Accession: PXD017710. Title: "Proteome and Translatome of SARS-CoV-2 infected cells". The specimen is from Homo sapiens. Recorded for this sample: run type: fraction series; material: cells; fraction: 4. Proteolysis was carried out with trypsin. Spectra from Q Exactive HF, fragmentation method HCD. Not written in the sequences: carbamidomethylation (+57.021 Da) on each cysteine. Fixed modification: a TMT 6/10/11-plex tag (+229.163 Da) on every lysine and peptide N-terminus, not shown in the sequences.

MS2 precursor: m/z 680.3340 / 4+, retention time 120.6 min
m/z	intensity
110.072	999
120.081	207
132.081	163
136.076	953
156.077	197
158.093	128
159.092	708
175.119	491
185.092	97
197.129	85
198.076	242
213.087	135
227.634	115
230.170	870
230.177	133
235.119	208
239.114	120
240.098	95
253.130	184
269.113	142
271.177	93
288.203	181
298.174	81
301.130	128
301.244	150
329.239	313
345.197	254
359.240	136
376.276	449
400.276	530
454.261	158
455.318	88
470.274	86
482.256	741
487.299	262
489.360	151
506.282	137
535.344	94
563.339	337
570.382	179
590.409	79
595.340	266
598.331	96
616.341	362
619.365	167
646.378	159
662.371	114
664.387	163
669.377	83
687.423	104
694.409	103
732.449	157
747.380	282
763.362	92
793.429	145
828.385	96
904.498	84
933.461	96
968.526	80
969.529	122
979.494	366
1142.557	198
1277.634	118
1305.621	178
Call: VAYTEADYYHTELWMEQALR, 99%
Modifications: only the fixed ones
Protein's organism: Homo sapiens
Order not fixed by the main ion series: A6-D7, H10-L13
Ions assigned: 110.072 [imm H] | 136.076 [imm Y] | 230.170 [cleaved tag] | 159.092 [imm W] | 400.276 [b2] | 175.119 [y1] | 979.494 [b7] | 616.341 [y5] | 563.339 [b3] | 329.239 [b1] | 747.380 [y6] | 487.299 [y4] | 1142.557 [b8] | 288.203 [y2] | 1305.621 [b9] | 664.387 [b4] | 646.378 [b4-H2O] | 301.244 [a1] | 793.429 [b5] | 359.240 [y3] | 158.093 [y1-NH3] | 301.130 [int(YH)] | 239.114 [int(HT)] | 598.331 [y5-H2O] | 933.461 [y7] | 535.344 [a3] | 271.177 [y2-NH3] | 763.362 [b11-H2O²⁺] | 470.274 [y4-NH3]